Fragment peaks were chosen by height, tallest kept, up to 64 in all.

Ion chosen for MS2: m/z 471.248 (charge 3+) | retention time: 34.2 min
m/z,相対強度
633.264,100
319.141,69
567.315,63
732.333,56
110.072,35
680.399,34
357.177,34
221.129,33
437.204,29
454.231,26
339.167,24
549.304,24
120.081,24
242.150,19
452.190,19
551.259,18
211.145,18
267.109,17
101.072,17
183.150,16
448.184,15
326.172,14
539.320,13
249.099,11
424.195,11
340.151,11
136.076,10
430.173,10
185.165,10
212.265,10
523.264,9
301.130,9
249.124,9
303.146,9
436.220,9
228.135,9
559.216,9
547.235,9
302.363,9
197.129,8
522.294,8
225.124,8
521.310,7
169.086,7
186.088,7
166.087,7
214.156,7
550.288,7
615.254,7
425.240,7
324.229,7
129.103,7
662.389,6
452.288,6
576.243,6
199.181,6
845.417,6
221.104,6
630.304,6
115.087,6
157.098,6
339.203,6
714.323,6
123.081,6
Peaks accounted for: 101.072 a(1)+ | 110.072 immonium H | 129.103 internal-VG-CO | 136.076 immonium Y | 157.098 internal-VG | 183.150 internal-PL-CO | 186.088 internal-GQ | 211.145 internal-PL | 214.156 a(2)+ | 225.124 b(2)-NH3+ | 242.150 b(2)+ | 249.099 internal-EH-H2O | 267.109 internal-EH | 301.130 y(2)-H2O+ | 319.141 y(2)+ | 324.229 internal-PLI | 326.172 internal-LDP | 339.167 b(3)-H2O+ | 340.151 b(3)-NH3+ | 357.177 b(3)+ | 430.173 y(3)-H2O+ | 436.220 b(4)-H2O+ | 437.204 b(4)-NH3+ | 448.184 y(3)+ | 452.190 internal-GQEH | 454.231 b(4)+ | 539.320 a(5)+ | 549.304 b(5)-H2O+ | 550.288 b(5)-NH3+ | 559.216 y(4)-NH3+ | 567.315 b(5)+ | 576.243 y(4)+ | 615.254 y(5)-H2O+ | 633.264 y(5)+ | 662.389 b(6)-H2O+ | 680.399 b(6)+ | 714.323 y(6)-H2O+ | 732.333 y(6)+ | 845.417 y(7)+
Suggested sequence: QLDPLIVGQEHY
Posterior probability: 99%
Mods: none
Bonds covered: 9 of 11
Protein: ATP synthase subunit beta (atpD, Q5ZRA1)
Location: 342-353
Observed mass: 1410.722 Da
Termini: one end was not made by the enzyme
Order not shown by the fragments: Q1-L2, H11-Y12

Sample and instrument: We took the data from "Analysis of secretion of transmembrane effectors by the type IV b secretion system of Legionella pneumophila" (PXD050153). This one is from Legionella pneumophila. Digestion of the proteins employed trypsin. Mass spectrometer Q Exactive, fragmentation HCD.